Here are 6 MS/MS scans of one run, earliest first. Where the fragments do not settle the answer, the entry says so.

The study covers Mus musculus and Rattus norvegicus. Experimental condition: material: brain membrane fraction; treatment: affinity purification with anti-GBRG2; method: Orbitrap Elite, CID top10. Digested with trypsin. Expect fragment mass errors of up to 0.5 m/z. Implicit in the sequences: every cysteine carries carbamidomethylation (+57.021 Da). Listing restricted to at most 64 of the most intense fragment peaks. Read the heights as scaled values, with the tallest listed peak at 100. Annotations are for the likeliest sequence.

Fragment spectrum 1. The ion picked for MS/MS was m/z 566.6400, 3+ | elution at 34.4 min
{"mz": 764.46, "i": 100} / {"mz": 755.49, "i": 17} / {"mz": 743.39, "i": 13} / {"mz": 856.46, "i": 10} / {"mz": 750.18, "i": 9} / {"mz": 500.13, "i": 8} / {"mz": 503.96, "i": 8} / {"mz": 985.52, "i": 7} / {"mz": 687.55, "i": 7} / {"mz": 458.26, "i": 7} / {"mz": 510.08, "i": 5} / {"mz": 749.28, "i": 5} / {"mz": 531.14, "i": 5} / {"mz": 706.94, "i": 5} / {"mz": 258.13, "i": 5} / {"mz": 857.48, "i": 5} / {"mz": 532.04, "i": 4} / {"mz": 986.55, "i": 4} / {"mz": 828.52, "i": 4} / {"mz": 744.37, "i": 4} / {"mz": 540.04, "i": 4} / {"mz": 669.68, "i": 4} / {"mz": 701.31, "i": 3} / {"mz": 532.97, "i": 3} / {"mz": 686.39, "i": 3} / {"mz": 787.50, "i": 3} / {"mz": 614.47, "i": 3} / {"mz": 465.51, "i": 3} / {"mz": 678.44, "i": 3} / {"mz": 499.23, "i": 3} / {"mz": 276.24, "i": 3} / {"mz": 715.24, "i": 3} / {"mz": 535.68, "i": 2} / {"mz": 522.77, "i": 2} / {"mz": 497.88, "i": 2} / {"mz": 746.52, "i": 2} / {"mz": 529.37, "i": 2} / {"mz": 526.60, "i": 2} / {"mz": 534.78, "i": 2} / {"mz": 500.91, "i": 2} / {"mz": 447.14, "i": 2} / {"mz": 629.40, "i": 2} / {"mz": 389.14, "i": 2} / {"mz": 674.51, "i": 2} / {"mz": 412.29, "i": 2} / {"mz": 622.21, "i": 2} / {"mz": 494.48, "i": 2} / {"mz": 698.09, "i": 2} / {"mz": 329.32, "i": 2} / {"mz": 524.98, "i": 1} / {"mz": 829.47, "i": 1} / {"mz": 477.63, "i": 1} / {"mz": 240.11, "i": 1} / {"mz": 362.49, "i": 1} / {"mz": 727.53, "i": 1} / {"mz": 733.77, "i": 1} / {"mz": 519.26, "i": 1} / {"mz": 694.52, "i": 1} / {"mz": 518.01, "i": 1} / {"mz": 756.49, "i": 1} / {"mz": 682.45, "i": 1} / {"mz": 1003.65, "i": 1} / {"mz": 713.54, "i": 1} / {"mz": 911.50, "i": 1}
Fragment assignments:
764.46 y15++
755.49 y15-H2O++ or a8
458.26 y9++
706.94 y14++
258.13 a3
686.39 y6
787.50 y7
614.47 y12++
Likeliest peptide: GLN(deam)GQKPSGATEPITVK, 0.60; alternatively other, 0.40

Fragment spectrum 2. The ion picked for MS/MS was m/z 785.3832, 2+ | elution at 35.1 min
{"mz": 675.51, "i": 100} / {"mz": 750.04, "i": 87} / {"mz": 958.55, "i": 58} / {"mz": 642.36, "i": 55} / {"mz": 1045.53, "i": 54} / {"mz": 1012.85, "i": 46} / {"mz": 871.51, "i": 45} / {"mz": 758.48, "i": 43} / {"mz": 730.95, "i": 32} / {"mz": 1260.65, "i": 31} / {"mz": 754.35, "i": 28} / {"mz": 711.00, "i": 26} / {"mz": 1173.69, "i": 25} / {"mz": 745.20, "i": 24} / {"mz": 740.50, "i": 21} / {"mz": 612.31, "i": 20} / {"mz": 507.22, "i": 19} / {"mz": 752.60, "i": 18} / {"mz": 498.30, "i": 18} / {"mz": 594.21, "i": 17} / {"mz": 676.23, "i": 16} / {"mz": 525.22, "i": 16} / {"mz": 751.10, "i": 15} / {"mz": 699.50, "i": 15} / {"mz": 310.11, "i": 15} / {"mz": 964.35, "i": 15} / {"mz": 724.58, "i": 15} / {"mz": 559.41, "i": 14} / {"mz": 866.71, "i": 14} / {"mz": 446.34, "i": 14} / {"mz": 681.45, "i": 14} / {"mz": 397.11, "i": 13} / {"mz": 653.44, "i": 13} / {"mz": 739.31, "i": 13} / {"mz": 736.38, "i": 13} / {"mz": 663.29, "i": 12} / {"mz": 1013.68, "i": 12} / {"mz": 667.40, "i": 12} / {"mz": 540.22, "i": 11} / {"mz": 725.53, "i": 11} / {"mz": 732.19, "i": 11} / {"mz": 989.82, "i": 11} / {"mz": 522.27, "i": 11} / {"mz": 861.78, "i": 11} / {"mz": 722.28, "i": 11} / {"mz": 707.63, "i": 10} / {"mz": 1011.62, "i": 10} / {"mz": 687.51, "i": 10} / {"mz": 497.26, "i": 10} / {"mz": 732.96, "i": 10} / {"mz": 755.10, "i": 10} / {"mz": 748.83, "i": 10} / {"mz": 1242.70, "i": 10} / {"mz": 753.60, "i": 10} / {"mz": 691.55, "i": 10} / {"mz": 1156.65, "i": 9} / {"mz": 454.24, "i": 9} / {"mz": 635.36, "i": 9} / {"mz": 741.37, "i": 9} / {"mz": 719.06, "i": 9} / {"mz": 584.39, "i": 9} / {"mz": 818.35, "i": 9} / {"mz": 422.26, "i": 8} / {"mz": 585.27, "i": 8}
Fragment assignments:
958.55 y10
1045.53 y11
871.51 y9
1260.65 y13
1173.69 y12
612.31 b6
507.22 b5-H2O
594.21 b6-H2O
525.22 b5
699.50 y14++
310.11 b3
559.41 y5
446.34 y4
397.11 b4
687.51 y7
497.26 a5
1242.70 y13-H2O
1156.65 y12-NH3
Likeliest peptide: (fo)-GSHSQSSSPGALTLGR, 0.75; alternatively GS(fo)HSQSSSPGALTLGR, 0.15; alternatively other, 0.10
Too few site-determining ions to place the modification firmly.
Species: Mus musculus

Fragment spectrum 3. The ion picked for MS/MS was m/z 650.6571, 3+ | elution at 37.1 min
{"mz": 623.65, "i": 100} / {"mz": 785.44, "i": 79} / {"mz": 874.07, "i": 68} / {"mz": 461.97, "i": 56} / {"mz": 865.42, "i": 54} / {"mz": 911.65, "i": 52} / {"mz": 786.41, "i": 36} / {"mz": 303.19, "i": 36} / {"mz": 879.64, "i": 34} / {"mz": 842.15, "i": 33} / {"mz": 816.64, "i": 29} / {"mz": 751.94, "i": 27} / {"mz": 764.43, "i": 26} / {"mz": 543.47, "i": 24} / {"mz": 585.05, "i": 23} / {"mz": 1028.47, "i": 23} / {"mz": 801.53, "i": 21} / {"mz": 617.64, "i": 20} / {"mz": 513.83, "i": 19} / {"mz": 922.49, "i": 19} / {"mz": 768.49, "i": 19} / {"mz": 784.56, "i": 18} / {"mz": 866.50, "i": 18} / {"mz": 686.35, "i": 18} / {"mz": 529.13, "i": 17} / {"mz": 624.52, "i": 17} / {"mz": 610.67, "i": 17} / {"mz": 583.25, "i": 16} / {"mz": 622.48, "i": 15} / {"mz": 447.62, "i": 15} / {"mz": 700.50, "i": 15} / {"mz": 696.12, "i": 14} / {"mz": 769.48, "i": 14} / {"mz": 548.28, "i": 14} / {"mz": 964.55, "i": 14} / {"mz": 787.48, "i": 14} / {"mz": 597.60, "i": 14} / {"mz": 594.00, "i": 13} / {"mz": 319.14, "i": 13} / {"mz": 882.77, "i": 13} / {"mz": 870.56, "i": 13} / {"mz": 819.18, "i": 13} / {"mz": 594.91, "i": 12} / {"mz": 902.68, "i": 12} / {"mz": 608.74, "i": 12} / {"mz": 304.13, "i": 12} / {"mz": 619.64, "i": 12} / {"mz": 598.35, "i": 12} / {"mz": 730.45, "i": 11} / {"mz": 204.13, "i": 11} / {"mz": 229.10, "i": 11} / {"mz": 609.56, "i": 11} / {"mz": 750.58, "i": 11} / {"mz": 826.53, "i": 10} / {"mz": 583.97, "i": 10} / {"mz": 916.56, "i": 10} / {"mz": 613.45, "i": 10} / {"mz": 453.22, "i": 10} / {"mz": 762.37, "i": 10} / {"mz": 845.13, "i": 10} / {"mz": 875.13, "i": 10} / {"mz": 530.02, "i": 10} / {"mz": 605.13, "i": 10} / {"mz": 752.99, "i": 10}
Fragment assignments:
785.44 b7
874.07 b15++
461.97 b8++
865.42 y8
911.65 y16++
786.41 b7 isotope
816.64 b14++
764.43 y7
543.47 b9++
1028.47 y9
922.49 b8
866.50 y8 isotope
686.35 b6
622.48 b11++
696.12 b12++
594.00 b10++
319.14 y3
819.18 y14++
902.68 b16++ or y16-H2O++
204.13 y2
613.45 b11-H2O++
762.37 y13++
Likeliest peptide: KGQICVVHYTGM(ox)LQN(deam)GK, 0.98
Matched intensity: 45%

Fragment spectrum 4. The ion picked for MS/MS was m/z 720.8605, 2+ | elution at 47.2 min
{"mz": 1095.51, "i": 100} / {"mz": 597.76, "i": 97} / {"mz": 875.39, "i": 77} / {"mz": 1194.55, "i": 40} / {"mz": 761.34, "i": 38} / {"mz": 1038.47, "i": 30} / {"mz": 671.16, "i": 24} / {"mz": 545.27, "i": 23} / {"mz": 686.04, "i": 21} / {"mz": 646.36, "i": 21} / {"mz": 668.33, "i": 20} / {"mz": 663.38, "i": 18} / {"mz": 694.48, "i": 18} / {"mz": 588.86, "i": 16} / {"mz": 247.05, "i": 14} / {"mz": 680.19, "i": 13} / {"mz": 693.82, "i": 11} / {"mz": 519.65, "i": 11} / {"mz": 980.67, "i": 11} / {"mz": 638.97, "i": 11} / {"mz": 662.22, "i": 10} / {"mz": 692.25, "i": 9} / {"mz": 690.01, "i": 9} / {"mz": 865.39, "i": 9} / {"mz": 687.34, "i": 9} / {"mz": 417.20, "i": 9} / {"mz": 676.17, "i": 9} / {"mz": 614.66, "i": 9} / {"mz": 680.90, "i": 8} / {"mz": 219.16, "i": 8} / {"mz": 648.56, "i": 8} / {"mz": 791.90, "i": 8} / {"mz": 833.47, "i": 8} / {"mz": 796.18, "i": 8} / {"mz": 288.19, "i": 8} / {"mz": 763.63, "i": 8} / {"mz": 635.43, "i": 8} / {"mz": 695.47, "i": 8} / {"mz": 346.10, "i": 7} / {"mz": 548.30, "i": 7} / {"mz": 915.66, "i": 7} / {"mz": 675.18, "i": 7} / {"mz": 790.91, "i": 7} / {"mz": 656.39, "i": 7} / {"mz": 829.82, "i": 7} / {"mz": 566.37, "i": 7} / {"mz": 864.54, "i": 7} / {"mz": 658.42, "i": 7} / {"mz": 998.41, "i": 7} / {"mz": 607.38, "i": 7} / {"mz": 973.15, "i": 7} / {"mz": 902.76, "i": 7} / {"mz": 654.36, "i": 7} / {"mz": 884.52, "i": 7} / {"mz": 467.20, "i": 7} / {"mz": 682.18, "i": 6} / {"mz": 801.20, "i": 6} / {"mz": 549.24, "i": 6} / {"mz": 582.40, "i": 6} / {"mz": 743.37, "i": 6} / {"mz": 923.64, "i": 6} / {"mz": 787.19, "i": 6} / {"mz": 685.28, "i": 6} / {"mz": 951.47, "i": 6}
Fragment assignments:
1095.51 y10
597.76 y11++
875.39 y8
1194.55 y11
761.34 y7
1038.47 y9
545.27 y5
646.36 y6
588.86 y11-H2O++
247.05 b2
680.19 b6
519.65 y9++
662.22 b6-H2O or y12-H2O++
417.20 y3
219.16 a2
288.19 y2
346.10 b3
548.30 b5-H2O
566.37 b5
743.37 y7-H2O
Likeliest peptide: VFVGYNS(fo)TGAELR, 0.85; alternatively other, 0.15
Matched intensity: 58%

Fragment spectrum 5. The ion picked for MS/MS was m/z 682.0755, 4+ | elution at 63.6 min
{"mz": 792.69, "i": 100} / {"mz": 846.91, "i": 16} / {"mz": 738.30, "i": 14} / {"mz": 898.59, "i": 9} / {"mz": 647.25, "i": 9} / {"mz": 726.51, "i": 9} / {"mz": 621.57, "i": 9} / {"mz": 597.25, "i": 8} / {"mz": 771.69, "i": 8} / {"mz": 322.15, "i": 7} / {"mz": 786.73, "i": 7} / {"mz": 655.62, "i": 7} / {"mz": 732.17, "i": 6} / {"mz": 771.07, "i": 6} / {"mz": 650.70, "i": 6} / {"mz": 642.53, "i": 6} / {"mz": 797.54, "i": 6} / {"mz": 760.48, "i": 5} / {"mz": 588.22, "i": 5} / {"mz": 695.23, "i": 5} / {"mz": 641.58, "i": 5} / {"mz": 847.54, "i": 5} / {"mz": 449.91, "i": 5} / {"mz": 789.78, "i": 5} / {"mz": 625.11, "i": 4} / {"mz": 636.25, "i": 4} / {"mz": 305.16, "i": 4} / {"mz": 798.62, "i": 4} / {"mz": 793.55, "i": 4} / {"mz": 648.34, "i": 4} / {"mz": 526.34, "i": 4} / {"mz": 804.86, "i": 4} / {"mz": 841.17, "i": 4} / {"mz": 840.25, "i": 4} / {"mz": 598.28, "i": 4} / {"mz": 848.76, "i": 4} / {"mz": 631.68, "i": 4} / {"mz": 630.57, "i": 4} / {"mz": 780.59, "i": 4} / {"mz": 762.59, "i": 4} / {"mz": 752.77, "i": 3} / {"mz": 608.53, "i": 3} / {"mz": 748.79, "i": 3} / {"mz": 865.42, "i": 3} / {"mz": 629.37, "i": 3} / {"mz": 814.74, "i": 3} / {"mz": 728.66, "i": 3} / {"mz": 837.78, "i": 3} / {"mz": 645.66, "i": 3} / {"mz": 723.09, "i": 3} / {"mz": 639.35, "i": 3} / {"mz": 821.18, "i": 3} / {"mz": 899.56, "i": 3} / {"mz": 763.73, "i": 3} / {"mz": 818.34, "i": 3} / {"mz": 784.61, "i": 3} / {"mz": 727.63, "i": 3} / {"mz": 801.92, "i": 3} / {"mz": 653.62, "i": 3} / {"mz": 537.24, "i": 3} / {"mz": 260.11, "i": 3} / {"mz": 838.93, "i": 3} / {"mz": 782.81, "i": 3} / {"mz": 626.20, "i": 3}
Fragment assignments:
792.69 y20+++
846.91 y21+++
738.30 y19+++
898.59 y8
726.51 y6
621.57 y11++
597.25 y5
797.54 y7
526.34 y4
598.28 y5 isotope
899.56 y8 isotope
727.63 y6 isotope
Likeliest peptide: WYYELM(ox)VDHTEPFVTAEATHLR with an M+1 precursor, 0.98
Matched intensity: 46%

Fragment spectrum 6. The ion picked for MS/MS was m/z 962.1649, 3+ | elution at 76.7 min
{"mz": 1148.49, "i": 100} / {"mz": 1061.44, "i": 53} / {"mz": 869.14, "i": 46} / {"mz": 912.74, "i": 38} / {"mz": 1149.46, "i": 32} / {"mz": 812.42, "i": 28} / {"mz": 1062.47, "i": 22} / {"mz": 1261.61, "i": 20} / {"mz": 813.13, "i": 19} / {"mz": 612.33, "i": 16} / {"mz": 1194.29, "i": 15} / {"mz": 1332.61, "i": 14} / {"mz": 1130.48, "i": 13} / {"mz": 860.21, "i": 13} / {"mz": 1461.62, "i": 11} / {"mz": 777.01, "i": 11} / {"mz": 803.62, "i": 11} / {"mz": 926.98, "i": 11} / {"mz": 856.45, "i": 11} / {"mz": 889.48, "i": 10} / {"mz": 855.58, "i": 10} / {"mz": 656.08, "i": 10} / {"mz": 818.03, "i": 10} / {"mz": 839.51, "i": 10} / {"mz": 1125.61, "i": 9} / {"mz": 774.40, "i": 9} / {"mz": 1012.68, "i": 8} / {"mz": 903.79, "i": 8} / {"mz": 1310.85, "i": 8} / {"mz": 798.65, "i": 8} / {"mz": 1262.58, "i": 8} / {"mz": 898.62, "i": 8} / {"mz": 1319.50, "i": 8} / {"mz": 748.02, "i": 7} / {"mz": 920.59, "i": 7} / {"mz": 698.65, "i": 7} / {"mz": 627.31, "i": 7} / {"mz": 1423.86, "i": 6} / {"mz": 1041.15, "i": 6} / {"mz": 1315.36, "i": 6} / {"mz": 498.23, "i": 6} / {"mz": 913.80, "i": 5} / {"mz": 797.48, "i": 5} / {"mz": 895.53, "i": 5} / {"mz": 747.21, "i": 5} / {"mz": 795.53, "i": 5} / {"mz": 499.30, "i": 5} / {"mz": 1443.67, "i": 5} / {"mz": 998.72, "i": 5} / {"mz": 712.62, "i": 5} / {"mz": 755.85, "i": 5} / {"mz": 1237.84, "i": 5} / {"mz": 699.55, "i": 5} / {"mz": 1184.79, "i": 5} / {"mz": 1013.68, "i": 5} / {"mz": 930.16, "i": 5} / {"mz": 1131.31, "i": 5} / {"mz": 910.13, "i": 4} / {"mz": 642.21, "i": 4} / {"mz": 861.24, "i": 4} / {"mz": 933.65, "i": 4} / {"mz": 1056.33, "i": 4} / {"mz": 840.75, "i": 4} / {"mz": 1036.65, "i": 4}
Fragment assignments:
1148.49 y10
1061.44 y9
869.14 b15++
912.74 b16++
1149.46 y10 isotope
812.42 b14++
1062.47 y9 isotope
1261.61 y11
612.33 b5
1194.29 b21++
1332.61 y12
1130.48 y10-H2O
860.21 b15-H2O++
1461.62 y13
777.01 b13++
803.62 b14-H2O++
889.48 y7
656.08 b11++
839.51 b7
774.40 y6
903.79 b16-H2O++
1310.85 b11
1262.58 y11 isotope
627.31 y5
1423.86 b12
498.23 y4
499.30 b4
1443.67 y13-H2O
998.72 b18++
1237.84 b22++
1131.31 y10-H2O isotope
Likeliest peptide: KQEIIKVTEQLIEAISN(deam)GDFESYTK, 0.90
Matched intensity: 71%